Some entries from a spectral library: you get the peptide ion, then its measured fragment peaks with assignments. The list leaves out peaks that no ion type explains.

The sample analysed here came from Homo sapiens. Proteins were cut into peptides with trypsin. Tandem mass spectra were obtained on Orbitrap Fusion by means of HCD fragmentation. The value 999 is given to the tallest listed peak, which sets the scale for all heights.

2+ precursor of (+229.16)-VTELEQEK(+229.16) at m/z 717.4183
230.170 → 999 cleaved tag
301.244 → 228 a1
329.238 → 385 b1
376.276 → 612 y1
430.286 → 121 b2
487.310 → 80 y2-H2O
505.318 → 154 y2
531.334 → 70 a3
559.330 → 327 b3
633.380 → 276 y3
672.417 → 179 b4
708.413 → 200 precursor-H2O(2+)
708.909 → 241 precursor-NH3(2+)
762.419 → 241 y4
801.455 → 260 b5
875.504 → 233 y5
929.521 → 154 b6
1004.549 → 133 y6
1058.556 → 224 b7
1105.594 → 660 y7
Estimated confidence: 0.99